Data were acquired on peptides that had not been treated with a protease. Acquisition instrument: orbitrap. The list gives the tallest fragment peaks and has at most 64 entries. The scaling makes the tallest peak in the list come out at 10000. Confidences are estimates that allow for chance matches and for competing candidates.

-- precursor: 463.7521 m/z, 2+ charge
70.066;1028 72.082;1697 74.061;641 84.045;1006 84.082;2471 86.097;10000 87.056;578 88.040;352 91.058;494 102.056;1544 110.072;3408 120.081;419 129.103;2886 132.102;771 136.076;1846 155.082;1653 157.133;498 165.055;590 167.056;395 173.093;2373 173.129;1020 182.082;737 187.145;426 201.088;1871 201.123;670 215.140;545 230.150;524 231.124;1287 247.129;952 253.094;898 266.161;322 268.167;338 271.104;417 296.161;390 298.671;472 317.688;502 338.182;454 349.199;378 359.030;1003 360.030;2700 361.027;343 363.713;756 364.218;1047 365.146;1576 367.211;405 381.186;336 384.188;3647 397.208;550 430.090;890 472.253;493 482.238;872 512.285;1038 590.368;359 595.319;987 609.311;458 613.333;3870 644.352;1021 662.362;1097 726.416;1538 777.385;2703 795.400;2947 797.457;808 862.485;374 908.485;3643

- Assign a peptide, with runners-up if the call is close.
  EALTKHDL (0.99)

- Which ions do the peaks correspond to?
  74.061 -> T immonium | 84.045 -> E-H2O immonium | 84.082 -> K-NH3 immonium | 86.097 -> L/I immonium | 88.040 -> D immonium | 102.056 -> a1 | 110.072 -> H immonium | 132.102 -> y1 | 173.093 -> a2 | 187.145 -> int(LT-CO) | 201.088 -> b2 | 215.140 -> int(LT) | 230.150 -> int(TK) | 247.129 -> y2 | 253.094 -> int(HD) | 266.161 -> int(KH) | 296.161 -> b3-H2O | 349.199 -> int(TKH-H2O) | 363.713 -> y6^2 | 367.211 -> int(TKH) | 381.186 -> int(KHD) | 384.188 -> y3 | 397.208 -> b4-H2O | 482.238 -> int(TKHD) | 512.285 -> y4 | 595.319 -> y5-H2O | 613.333 -> y5 | 662.362 -> b6-H2O | 726.416 -> y6 | 777.385 -> b7-H2O | 795.400 -> b7 | 797.457 -> y7